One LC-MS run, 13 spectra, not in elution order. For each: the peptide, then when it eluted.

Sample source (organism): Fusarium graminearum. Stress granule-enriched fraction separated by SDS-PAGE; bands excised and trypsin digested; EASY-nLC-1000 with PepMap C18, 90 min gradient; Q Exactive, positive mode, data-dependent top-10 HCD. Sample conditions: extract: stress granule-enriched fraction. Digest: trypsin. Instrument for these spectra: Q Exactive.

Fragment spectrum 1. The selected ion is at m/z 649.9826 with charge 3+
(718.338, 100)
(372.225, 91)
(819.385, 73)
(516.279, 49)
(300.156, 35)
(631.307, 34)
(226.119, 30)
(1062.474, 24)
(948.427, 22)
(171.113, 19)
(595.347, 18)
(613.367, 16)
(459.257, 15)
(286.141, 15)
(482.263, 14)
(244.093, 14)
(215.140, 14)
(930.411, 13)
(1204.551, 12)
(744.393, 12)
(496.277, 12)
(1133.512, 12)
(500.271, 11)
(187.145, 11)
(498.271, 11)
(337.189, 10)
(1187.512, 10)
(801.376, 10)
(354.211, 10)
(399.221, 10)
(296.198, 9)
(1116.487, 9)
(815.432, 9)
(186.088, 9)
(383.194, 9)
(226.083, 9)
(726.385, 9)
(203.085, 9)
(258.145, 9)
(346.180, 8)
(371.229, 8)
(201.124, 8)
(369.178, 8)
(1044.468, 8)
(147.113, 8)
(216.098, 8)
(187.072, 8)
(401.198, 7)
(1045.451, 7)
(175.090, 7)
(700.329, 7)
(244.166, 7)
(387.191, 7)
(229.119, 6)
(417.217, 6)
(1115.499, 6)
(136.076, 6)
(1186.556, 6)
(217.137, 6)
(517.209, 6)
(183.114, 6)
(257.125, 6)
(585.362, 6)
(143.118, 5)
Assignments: y_1 = 147.11; y_3 = 372.23; y_4 = 459.26; y_5 = 516.28; y_6 = 631.31; y_7 = 718.34; y_8 = 819.39; y_9 = 948.43; y_10 = 1062.47; y_11 = 1133.51; y_12 = 1204.55; b_2 = 171.11; b_3 = 300.16; b_4 = 399.22; b_5 = 500.27; b_7 = 744.39; b_8 = 815.43; y_2-NH3 = 258.15; y_5-H2O = 498.27; y_7-H2O = 700.33; y_8-H2O = 801.38; y_9-H2O = 930.41; y_10-H2O = 1044.47; y_10-NH3 = 1045.45; y_11-H2O = 1115.50; y_11-NH3 = 1116.49; y_12-NH3 = 1187.51; b_5-H2O = 482.26; b_6-H2O = 595.35; b_7-H2O = 726.39; a_2 = 143.12; a_4 = 371.23; int(MA-CO) = 175.09; int(VT-H2O) = 183.11; int(AN) = 186.09; int(GE) = 187.07; int(TL-CO) = 187.15; int(VT) = 201.12; int(MA) = 203.09; int(TL) = 215.14; int(NE-CO) = 216.10; int(NE-H2O) = 226.08; int(PQ) = 226.12; int(EV) = 229.12; int(NE) = 244.09; int(AAN) = 257.13; int(GEV) = 286.14; int(TLM) = 346.18; int(GEVT) = 387.19; int(TLMA) = 417.22
Shortlist: {"LGEVTLMAANETSDGSPQK": "99%"}
Retention time: 38.2 min

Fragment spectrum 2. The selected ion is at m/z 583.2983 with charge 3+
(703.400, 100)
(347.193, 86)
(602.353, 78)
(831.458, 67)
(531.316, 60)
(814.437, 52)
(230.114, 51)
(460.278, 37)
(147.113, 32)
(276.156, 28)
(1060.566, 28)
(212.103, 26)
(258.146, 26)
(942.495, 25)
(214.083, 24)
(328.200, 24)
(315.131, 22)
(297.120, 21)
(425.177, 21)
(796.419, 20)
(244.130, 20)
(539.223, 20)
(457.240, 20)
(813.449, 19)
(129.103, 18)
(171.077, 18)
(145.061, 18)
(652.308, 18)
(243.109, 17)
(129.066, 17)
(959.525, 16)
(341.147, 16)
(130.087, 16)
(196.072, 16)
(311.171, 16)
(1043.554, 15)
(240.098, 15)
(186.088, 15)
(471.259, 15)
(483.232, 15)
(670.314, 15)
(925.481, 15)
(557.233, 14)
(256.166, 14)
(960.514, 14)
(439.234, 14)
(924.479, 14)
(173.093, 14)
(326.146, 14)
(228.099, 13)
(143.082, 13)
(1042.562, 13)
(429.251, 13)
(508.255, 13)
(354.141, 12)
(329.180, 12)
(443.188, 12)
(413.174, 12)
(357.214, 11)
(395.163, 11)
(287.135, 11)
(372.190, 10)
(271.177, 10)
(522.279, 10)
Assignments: y_1 = 147.11; y_2 = 276.16; y_3 = 347.19; y_4 = 460.28; y_5 = 531.32; y_6 = 602.35; y_7 = 703.40; y_8 = 831.46; y_9 = 959.53; y_10 = 1060.57; b_2 = 145.06; y_1-H2O = 129.10; y_1-NH3 = 130.09; y_2-H2O = 258.15; y_3-H2O = 329.18; y_8-H2O = 813.45; y_8-NH3 = 814.44; y_9-NH3 = 942.50; y_9-H2O^2 = 471.26; y_10-H2O = 1042.56; b_3-H2O = 214.08; b_4-H2O = 315.13; b_6-H2O = 443.19; b_8-H2O = 557.23; b_9-H2O = 670.31; int(GA) = 129.07; int(AA) = 143.08; int(TA) = 173.09; int(GAG) = 186.09; int(TQ-H2O) = 212.10; int(TQ) = 230.11; int(GAGG) = 243.11; int(TAA) = 244.13; int(AAI) = 256.17; int(TGAG) = 287.14; int(TAAI) = 357.21; int(QTAA) = 372.19
Shortlist: {"GSSTGAGGITQQTAAIAEK": "99%"}
Retention time: 30.3 min

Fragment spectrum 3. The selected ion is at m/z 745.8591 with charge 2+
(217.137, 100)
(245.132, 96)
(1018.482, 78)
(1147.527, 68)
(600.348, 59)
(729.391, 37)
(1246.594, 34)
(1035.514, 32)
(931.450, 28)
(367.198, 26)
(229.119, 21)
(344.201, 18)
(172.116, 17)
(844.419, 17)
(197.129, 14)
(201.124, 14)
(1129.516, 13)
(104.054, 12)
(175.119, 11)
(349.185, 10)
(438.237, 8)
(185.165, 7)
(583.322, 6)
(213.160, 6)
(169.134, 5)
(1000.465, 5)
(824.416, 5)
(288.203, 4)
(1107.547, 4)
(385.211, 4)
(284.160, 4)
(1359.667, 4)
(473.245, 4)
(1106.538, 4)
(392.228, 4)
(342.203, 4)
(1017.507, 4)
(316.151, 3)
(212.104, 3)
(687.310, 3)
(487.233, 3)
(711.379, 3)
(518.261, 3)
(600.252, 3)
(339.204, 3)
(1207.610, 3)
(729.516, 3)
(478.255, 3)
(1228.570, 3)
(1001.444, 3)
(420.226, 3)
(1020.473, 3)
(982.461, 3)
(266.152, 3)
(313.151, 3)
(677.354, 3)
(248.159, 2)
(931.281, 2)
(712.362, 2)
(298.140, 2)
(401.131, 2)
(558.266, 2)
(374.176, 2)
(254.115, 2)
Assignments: y_1 = 175.12; y_2 = 288.20; y_5 = 600.35; y_6 = 729.39; y_7 = 844.42; y_8 = 931.45; y_9 = 1018.48; y_10 = 1147.53; y_11 = 1246.59; y_12 = 1359.67; b_2 = 245.13; b_3 = 344.20; b_4 = 473.25; y_5-NH3 = 583.32; y_6-H2O = 711.38; y_6-NH3 = 712.36; y_9-H2O = 1000.47; y_10-H2O = 1129.52; a_2 = 217.14; int(LV-CO) = 185.17; int(VE-CO) = 201.12; int(LV) = 213.16; int(VE) = 229.12; int(VES-H2O) = 298.14; int(PSQ) = 313.15; int(VES) = 316.15; int(LVE) = 342.20; M immonium = 104.05
Shortlist: {"MLVESSDEPSQLR": "99%"}
Retention time: 32.8 min

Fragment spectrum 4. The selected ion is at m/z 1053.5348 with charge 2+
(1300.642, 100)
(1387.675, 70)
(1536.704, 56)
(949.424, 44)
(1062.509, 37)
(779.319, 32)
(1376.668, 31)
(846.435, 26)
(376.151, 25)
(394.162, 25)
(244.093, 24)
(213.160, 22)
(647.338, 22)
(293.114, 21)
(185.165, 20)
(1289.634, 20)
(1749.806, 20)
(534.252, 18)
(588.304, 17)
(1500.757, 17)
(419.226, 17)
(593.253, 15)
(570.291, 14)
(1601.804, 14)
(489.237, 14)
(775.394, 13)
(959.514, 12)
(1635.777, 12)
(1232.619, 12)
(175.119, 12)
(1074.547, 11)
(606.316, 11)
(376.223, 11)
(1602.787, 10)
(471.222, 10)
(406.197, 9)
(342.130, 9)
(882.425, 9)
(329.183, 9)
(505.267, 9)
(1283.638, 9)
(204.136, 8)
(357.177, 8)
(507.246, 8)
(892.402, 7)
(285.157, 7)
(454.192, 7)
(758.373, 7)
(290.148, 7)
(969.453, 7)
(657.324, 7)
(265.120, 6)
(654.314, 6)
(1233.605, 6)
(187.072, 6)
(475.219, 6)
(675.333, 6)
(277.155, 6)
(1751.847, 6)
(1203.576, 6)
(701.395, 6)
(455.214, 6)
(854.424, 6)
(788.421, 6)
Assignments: y_2 = 204.14; y_4 = 419.23; y_5 = 534.25; y_6 = 647.34; y_7 = 775.39; y_8 = 846.44; y_9 = 959.51; y_10 = 1074.55; y_11 = 1203.58; y_12 = 1300.64; y_13 = 1387.68; y_14 = 1500.76; y_15 = 1601.80; b_2 = 213.16; b_3 = 376.22; b_4 = 505.27; b_5 = 606.32; y_7-NH3 = 758.37; b_5-H2O = 588.30; b_6-H2O = 701.40; b_7-H2O = 788.42; a_2 = 185.17; int(YE-CO) = 265.12; int(IY) = 277.16; int(YE) = 293.11; int(PED) = 342.13; int(YET-H2O) = 376.15; int(YET) = 394.16; int(IYE) = 406.20; int(PEDI) = 455.21; int(IYET) = 507.25; int(PEDIAQ) = 654.31
Shortlist: {"VIYETLSPEDIAQLDSQGK": "99%"}
Likely interfering peptide: DAGINVC(cam)SGGILGLGESSEDR [z=2] - y_1 = 175.12; b_2 = 187.07; b_3 = 244.09; y_2 = 290.15; b_4 = 357.18; b_5 = 471.22; b_6 = 570.29; y_5 = 593.25; y_7 = 779.32; y_8 = 892.40; y_9 = 949.42; y_10 = 1062.51; y_12 = 1232.62; y_13 = 1289.63; y_14 = 1376.67; y_15 = 1536.70; y_16 = 1635.78; y_17 = 1749.81
Retention time: 51.0 min

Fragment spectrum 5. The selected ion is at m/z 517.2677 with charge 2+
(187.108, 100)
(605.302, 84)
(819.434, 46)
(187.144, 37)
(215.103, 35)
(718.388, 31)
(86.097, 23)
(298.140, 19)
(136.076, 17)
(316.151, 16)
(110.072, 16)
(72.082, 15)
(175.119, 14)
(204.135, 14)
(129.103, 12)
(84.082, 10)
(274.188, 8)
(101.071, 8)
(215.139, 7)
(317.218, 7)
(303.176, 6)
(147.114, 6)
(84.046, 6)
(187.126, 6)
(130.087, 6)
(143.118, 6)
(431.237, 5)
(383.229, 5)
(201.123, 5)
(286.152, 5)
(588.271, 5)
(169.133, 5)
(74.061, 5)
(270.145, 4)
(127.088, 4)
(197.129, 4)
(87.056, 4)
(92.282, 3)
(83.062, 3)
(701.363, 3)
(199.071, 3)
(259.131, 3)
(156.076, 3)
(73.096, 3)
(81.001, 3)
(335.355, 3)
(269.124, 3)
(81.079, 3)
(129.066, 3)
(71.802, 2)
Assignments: y_1 = 175.12; y_2 = 303.18; y_3 = 431.24; y_5 = 605.30; y_6 = 718.39; y_7 = 819.43; b_2 = 215.10; b_3 = 316.15; y_2-NH3 = 286.15; y_5-NH3 = 588.27; y_6-NH3 = 701.36; b_3-H2O = 298.14; a_2 = 187.11; int(TL-CO) = 187.14; int(TL-H2O) = 197.13; int(VT) = 201.12; int(TL) = 215.14; V immonium = 72.08; T immonium = 74.06; Q-NH3 immonium = 84.05; L/I immonium = 86.10; Q immonium = 101.07
Shortlist: {"DVTLSSQQR": "99%"}
Retention time: 18.4 min

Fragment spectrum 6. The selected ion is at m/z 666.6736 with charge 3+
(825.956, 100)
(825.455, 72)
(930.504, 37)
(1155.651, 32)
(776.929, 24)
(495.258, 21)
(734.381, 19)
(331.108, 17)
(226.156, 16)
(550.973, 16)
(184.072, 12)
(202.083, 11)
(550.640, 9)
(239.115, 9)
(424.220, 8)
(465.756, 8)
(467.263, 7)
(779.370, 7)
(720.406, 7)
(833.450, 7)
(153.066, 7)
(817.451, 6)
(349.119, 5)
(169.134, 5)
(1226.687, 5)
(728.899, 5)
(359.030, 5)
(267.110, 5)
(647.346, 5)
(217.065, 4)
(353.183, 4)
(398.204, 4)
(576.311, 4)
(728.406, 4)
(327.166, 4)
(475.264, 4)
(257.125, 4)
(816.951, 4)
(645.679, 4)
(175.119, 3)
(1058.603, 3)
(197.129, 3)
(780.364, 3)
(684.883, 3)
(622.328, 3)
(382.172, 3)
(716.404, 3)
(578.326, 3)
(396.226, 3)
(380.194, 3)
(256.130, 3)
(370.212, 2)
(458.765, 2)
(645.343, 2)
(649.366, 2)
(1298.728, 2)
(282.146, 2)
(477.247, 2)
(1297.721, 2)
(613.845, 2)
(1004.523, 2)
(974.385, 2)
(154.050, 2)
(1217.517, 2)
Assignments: y_1 = 175.12; y_5 = 475.26; y_6 = 576.31; y_7 = 647.35; y_8 = 734.38; y_9 = 833.45; y_10 = 930.50; y_10^2 = 465.76; y_11 = 1058.60; y_12 = 1155.65; y_12^2 = 578.33; y_13 = 1226.69; y_13^2 = 613.85; y_14 = 1297.72; y_14^2 = 649.37; y_15^2 = 684.88; y_16^2 = 728.41; y_17^2 = 776.93; y_18^2 = 825.46; b_3 = 202.08; b_4 = 349.12; b_3-H2O = 184.07; b_4-H2O = 331.11; b_5-CH4SO = 382.17; b_10-CH4SO = 779.37; b_12-CH4SO = 1004.52; parent-CH4SO^3 = 645.34; int(PV-CO) = 169.13; int(PV) = 197.13; int(PK) = 226.16; int(PSA) = 256.13; int(PPS) = 282.15; int(PSAA) = 327.17; int(PPSA) = 353.18; int(PSAAA) = 398.20; int(PPSAA) = 424.22; int(PPSAAA) = 495.26; parent-CH4SO^3 13C = 645.68; y_18^2 13C = 825.96; y_14 13C = 1298.73
Shortlist: {"GGSM(ox)PPSAAAPKPVSATTGAAR": "99%"}
Retention time: 21.3 min

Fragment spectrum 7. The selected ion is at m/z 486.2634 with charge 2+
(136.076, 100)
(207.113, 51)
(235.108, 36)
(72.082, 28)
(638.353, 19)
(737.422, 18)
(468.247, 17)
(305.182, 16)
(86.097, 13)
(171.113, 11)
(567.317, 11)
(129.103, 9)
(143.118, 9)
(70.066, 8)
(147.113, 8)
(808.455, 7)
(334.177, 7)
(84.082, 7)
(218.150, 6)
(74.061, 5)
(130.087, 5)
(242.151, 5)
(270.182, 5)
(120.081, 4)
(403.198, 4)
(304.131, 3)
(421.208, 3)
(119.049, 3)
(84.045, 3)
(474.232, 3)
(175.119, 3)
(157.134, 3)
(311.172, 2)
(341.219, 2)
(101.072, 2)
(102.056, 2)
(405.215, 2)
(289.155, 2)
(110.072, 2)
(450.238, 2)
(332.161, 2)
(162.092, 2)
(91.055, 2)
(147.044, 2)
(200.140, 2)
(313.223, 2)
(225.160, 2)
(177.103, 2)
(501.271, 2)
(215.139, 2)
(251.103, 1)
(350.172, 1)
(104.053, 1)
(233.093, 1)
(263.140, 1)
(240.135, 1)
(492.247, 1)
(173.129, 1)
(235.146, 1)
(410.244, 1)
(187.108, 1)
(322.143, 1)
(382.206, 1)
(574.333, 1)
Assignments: y_1 = 147.11; y_2 = 218.15; y_3 = 305.18; y_4 = 468.25; y_5 = 567.32; y_6 = 638.35; y_7 = 737.42; y_8 = 808.46; b_2 = 235.11; b_3 = 334.18; b_4 = 405.22; y_1-H2O = 129.10; y_1-NH3 = 130.09; y_2-H2O = 200.14; y_4-H2O = 450.24; a_2 = 207.11; int(AV-CO) = 143.12; int(AV) = 171.11; int(YS-H2O) = 233.09; int(VY-CO) = 235.15; int(AVA) = 242.15; int(YS) = 251.10; int(VY) = 263.14; int(VAV) = 270.18; int(YSA-H2O) = 304.13; int(YSA) = 322.14; int(VYS-H2O) = 332.16; int(AVAV) = 341.22; int(VYS) = 350.17; int(AVYS) = 421.21; V immonium = 72.08; K-NH3 immonium = 84.08; Y immonium = 136.08
Shortlist: {"YAVAVYSAK": "99%"}
Retention time: 28.1 min

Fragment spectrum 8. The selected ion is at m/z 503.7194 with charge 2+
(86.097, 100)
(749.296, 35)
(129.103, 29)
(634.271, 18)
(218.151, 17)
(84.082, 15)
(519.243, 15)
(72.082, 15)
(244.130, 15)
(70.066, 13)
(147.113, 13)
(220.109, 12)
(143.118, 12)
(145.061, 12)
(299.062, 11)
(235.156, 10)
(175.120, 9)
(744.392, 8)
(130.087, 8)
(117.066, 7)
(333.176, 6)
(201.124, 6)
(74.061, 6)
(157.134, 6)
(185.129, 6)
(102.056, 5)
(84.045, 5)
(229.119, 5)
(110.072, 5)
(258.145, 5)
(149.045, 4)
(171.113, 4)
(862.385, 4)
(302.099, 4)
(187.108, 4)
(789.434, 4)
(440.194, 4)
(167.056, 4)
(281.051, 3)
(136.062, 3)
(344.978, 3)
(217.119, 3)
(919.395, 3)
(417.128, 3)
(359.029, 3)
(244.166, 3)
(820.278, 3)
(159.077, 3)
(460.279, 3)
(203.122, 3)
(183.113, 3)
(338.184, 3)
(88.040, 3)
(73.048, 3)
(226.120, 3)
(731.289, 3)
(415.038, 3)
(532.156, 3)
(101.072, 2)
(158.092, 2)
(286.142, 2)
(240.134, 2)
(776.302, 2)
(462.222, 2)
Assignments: y_1 = 147.11; y_2 = 218.15; y_3 = 333.18; y_4 = 462.22; y_5 = 519.24; y_6 = 634.27; y_7 = 749.30; y_8 = 862.39; y_9 = 919.40; b_2 = 145.06; b_3 = 258.15; y_1-H2O = 129.10; y_1-NH3 = 130.09; y_2-NH3 = 201.12; y_7-H2O = 731.29; b_3-H2O = 240.13; a_2 = 117.07; int(GL-CO) = 143.12; int(GL) = 171.11; int(LD) = 229.12; int(GLD) = 286.14; int(DGE) = 302.10; int(DDGE) = 417.13; E-H2O immonium = 84.05; K-NH3 immonium = 84.08; L/I immonium = 86.10; D immonium = 88.04; E immonium = 102.06
Shortlist: {"SGLDDGEDAK": "99%"}
Retention time: 13.5 min

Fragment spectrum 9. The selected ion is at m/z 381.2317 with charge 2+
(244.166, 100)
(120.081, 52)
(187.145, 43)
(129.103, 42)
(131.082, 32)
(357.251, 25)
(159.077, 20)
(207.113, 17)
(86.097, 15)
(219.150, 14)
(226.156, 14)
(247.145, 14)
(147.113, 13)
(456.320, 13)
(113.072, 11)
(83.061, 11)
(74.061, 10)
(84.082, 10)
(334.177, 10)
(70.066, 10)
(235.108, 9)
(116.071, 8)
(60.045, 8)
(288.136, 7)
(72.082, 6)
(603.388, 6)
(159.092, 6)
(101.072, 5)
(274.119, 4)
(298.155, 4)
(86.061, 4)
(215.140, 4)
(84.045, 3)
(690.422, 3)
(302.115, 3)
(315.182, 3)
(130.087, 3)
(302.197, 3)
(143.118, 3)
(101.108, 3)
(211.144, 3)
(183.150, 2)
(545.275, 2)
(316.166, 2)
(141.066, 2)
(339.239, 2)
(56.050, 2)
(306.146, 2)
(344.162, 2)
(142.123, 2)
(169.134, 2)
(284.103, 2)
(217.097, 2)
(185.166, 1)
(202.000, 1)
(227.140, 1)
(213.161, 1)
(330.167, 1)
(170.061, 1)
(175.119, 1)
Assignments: y_1 = 147.11; y_2 = 244.17; y_3 = 357.25; y_4 = 456.32; y_5 = 603.39; y_5^2 = 302.20; y_6 = 690.42; b_2 = 159.08; b_3 = 306.15; y_1-H2O = 129.10; y_1-NH3 = 130.09; y_2-H2O = 226.16; y_2-NH3 = 227.14; y_3-H2O = 339.24; b_2-H2O = 141.07; b_3-H2O = 288.14; a_2 = 131.08; int(LP-CO) = 183.15; int(VL-CO) = 185.17; int(SF-CO) = 207.11; int(LP) = 211.14; int(VL) = 213.16; int(SF-H2O) = 217.10; int(FV-CO) = 219.15; int(SF) = 235.11; int(FV) = 247.15; int(SFV-H2O) = 316.17; int(SFV) = 334.18; S immonium = 60.05; P immonium = 70.07; V immonium = 72.08; K-NH3 immonium = 84.08; L/I immonium = 86.10; K immonium = 101.11; F immonium = 120.08
Shortlist: {"ASFVLPK": "99%"}
Retention time: 35.8 min

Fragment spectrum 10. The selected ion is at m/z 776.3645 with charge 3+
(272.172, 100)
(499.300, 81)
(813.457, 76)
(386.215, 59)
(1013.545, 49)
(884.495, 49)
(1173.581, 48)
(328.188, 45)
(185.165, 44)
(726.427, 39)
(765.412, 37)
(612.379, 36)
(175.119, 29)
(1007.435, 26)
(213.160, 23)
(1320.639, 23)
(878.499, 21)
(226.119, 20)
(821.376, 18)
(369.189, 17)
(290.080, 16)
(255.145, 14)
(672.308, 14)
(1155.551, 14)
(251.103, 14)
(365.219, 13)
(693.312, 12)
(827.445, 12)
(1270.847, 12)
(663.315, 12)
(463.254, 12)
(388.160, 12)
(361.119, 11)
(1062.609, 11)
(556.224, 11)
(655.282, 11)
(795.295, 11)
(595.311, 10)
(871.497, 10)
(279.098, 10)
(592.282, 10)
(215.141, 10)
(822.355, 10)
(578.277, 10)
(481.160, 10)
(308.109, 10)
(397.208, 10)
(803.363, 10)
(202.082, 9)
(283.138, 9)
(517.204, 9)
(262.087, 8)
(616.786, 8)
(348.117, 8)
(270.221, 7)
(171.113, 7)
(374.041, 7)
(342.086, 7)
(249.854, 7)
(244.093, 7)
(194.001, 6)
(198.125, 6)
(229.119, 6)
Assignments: y_1 = 175.12; y_2 = 272.17; y_3 = 386.22; y_4 = 499.30; y_5 = 612.38; y_6 = 726.43; y_7 = 813.46; y_8 = 884.50; y_9 = 1013.55; y_10 = 1173.58; y_11 = 1320.64; b_2 = 213.16; b_3 = 328.19; b_5 = 578.28; b_6 = 693.31; b_7 = 821.38; b_8 = 1007.44; y_2-NH3 = 255.15; y_3-NH3 = 369.19; y_10-H2O = 1155.55; b_7-H2O = 803.36; a_2 = 185.17; int(SN) = 202.08; int(LD) = 229.12; int(DQ) = 244.09; int(YS) = 251.10; int(C(cam)E-CO) = 262.09; int(DY) = 279.10; int(C(cam)E) = 290.08; int(FC(cam)) = 308.11; int(C(cam)EA) = 361.12; int(DYSD) = 481.16; int(SDQW) = 517.20
Shortlist: {"VLDYSDQWFC(cam)EASNLLNPR": "99%"}
Retention time: 67.6 min

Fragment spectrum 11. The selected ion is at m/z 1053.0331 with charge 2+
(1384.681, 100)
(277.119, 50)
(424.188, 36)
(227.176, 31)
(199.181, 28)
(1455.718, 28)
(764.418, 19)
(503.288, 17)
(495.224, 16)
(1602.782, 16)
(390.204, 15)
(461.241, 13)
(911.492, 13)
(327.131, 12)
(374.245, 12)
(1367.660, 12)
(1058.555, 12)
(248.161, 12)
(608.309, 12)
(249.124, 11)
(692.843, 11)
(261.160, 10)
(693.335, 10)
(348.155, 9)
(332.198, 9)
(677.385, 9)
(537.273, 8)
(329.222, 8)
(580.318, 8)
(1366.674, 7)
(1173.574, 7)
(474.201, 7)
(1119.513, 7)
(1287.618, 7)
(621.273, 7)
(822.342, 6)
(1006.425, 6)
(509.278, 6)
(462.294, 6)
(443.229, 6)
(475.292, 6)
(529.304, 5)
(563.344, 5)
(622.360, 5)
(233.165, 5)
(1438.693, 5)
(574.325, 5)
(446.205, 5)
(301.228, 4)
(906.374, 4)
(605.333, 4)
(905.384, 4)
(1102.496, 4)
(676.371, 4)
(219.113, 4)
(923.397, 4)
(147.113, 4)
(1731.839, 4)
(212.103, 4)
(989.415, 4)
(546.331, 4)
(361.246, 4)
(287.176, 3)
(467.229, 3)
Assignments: y_1 = 147.11; y_2 = 248.16; y_3 = 361.25; y_4 = 462.29; y_5 = 563.34; y_6 = 677.39; y_7 = 764.42; y_8 = 911.49; y_9 = 1058.56; y_10 = 1173.57; y_11 = 1287.62; y_12 = 1384.68; y_12^2 = 692.84; y_13 = 1455.72; y_14 = 1602.78; y_15 = 1731.84; b_2 = 227.18; b_3 = 374.25; b_4 = 503.29; y_12-H2O = 1366.67; y_12-NH3 = 1367.66; y_13-NH3 = 1438.69; a_2 = 199.18; a_4 = 475.29; int(PN) = 212.10; int(FA) = 219.11; int(IF-CO) = 233.17; int(FE-CO) = 249.12; int(IF) = 261.16; int(FE) = 277.12; int(PND) = 327.13; int(EFA) = 348.16; int(IFE) = 390.20; int(FEF) = 424.19; int(PNDF) = 474.20; int(FEFA) = 495.22; int(IFEF) = 537.27; int(PNDFF) = 621.27
Shortlist: {"LIFEFAPNDFFSNTTITK": "99%"}
Retention time: 68.7 min

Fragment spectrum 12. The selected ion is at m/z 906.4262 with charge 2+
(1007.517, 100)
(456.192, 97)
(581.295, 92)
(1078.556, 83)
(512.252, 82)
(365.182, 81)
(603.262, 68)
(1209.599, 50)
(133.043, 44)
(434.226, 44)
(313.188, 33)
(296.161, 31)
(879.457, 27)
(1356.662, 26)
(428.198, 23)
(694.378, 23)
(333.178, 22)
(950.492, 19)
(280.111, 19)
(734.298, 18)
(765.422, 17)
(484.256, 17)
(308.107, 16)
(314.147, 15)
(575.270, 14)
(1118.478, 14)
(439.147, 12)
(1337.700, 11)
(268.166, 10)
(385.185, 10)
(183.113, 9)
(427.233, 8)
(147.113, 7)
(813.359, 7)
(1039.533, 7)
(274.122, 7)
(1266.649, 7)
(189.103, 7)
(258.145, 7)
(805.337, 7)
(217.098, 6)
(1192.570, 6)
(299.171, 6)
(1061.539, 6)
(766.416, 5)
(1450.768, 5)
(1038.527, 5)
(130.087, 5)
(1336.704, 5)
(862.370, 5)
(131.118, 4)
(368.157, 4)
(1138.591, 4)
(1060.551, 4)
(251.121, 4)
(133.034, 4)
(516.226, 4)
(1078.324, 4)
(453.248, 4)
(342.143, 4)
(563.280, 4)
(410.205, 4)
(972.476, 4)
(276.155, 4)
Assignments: y_1 = 147.11; y_2 = 276.16; y_3 = 333.18; y_4 = 434.23; y_5 = 581.30; y_6 = 694.38; y_7 = 765.42; y_8 = 879.46; y_9 = 950.49; y_10 = 1007.52; y_11 = 1078.56; y_12 = 1209.60; y_13 = 1356.66; b_3 = 296.16; b_4 = 456.19; b_5 = 603.26; b_6 = 734.30; b_7 = 805.34; b_8 = 862.37; b_11 = 1118.48; y_1-NH3 = 130.09; y_2-H2O = 258.15; y_5-H2O = 563.28; y_11-H2O = 1060.55; y_11-NH3 = 1061.54; y_12-NH3 = 1192.57; a_3 = 268.17; a_4 = 428.20; int(LC(cam)) = 274.12; int(C(cam)F-CO) = 280.11; int(NAI) = 299.17; int(C(cam)F) = 308.11; int(AGAN) = 314.15; int(C(cam)FM) = 439.15; C(cam) immonium = 133.04
Shortlist: {"(pyro)-QALC(cam)FMAGANAIFTGEK": "99%"}
Retention time: 68.7 min

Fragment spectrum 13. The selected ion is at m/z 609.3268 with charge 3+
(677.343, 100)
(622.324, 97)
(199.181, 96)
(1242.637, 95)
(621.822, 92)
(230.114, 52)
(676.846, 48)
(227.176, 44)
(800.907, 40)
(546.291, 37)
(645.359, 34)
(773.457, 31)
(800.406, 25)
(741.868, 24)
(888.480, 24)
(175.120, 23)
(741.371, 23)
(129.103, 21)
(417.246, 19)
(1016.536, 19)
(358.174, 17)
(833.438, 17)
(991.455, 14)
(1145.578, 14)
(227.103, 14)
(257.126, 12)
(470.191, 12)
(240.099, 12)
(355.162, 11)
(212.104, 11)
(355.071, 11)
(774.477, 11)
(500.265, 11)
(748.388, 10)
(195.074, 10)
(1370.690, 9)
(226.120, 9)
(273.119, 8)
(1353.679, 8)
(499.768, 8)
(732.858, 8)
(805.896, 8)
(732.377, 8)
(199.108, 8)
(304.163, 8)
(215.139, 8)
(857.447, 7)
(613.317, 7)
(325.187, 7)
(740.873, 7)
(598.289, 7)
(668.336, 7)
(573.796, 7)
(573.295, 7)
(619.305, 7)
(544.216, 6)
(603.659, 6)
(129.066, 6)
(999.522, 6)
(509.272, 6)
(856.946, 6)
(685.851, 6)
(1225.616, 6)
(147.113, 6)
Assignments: y_1 = 175.12; y_2 = 304.16; y_3 = 417.25; y_4 = 546.29; y_5 = 645.36; y_6 = 773.46; y_7 = 888.48; y_8 = 1016.54; y_9 = 1145.58; y_9^2 = 573.30; y_10 = 1242.64; y_10^2 = 621.82; y_11 = 1370.69; y_11^2 = 685.85; y_13^2 = 800.41; y_14^2 = 856.95; b_2 = 227.18; y_8-NH3 = 999.52; y_8-H2O^2 = 499.77; y_8-NH3^2 = 500.27; y_10-NH3 = 1225.62; y_11-NH3 = 1353.68; y_11-H2O^2 = 676.85; y_11-NH3^2 = 677.34; y_12-H2O^2 = 740.87; y_12-NH3^2 = 741.37; a_2 = 199.18; parent-NH3^3 = 603.66; int(PE-CO) = 199.11; int(TQ-H2O) = 212.10; int(LT) = 215.14; int(QP) = 226.12; int(PE) = 227.10; int(TQ) = 230.11; int(QQ) = 257.13; int(QPE) = 355.16; int(TQQ) = 358.17; int(PEQD) = 470.19; int(PEQDK) = 598.29; y_9^2 13C = 573.80; y_10^2 13C = 622.32; y_12-NH3^2 13C = 741.87; y_13^2 13C = 800.91; y_14^2 13C = 857.45
Shortlist: {"LLTQQPEQDKVEIER": "99%"}
Retention time: 29.6 min